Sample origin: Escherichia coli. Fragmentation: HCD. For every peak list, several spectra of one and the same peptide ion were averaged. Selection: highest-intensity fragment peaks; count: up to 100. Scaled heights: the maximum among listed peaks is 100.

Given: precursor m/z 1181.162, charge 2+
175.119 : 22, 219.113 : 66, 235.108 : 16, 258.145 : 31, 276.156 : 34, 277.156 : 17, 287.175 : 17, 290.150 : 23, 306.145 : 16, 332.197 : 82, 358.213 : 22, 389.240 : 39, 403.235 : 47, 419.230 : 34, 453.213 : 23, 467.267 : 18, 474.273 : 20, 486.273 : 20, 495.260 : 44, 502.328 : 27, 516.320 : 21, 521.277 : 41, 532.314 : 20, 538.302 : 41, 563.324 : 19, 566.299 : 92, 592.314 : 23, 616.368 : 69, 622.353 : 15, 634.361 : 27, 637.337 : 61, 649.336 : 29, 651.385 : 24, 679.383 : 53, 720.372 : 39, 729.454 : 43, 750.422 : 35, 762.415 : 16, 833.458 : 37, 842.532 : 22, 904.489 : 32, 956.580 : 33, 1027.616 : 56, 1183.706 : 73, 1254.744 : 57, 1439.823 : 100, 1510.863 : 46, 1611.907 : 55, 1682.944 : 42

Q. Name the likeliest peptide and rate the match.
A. AFLYALATAGQAGVANLLNLIEK (confidence 99%)

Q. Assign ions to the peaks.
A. 276.16 [y2] | 389.24 [y3] | 502.33 [y4] | 616.37 [y5] | 729.45 [y6] | 842.53 [y7] | 956.58 [y8] | 1027.62 [y9] | 1183.71 [y11] | 1254.74 [y12] | 1439.82 [y14] | 1510.86 [y15] | 1611.91 [y16] | 1682.94 [y17] | 219.11 [b2] | 332.20 [b3] | 495.26 [b4] | 566.30 [b5] | 679.38 [b6] | 750.42 [b7] | 258.15 [y2-H2O] | 833.46 [b8-H2O] | 904.49 [b9-H2O] | 467.27 [a4] | 538.30 [a5] | 651.39 [a6] | 235.11 [YA internal] | 277.16 [LY internal] | 419.23 [YALA internal]

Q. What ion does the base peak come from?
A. The annotation at m/z 1439.823 is y14, which stands for the last 14 residues (GQAGVANLLNLIEK), charge 1+.

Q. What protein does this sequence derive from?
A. L-lactate dehydrogenase (lldD, P33232), residues 331 to 353.